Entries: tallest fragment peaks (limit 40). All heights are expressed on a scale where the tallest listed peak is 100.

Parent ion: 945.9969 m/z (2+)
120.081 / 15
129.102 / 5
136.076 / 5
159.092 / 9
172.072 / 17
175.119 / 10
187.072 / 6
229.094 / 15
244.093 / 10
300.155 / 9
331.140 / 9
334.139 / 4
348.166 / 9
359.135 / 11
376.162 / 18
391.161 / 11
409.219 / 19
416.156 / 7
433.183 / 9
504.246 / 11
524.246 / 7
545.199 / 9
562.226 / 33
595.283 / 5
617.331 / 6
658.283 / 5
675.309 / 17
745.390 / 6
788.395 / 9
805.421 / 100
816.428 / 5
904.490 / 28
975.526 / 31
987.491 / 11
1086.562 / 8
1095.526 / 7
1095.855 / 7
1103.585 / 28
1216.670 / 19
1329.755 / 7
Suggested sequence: [Carbamyl]-QGFGELLQAVPLADSFR (0.90)
Modified residues: carbamylation on the N-terminus | Elemental formula: C85H131N23O26 | Theoretical neutral mass: 1889.9636 Da | Precursor error: +8.3 ppm | Bond coverage: 14 of 16 | Protein's organism: Homo sapiens | Precursor neutral mass: 1889.979 Da
Marked peaks: {"y1": 175.119, "y3": 409.219, "y4": 524.246, "y5": 595.283, "y7": 805.421, "y8": 904.490, "y9": 975.526, "y10": 1103.585, "y11": 1216.670, "y12": 1329.755, "b1": 172.072, "b2": 229.094, "b3": 376.162, "b4": 433.183, "b5": 562.226, "b6": 675.309, "b7": 788.395, "b9": 987.491, "b10": 1086.562, "b3-NH3": 359.135, "b4-NH3": 416.156, "b5-NH3": 545.199, "b6-NH3": 658.283, "a3": 348.166, "int GE": 187.072, "int GEL": 300.155, "int FGE": 334.139, "int GFGE": 391.161, "imm(F)": 120.081}

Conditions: This one is from Homo sapiens. Recorded for this sample: material: cell line; strain: SNU119. Protease used: trypsin. Fragmentation: HCD.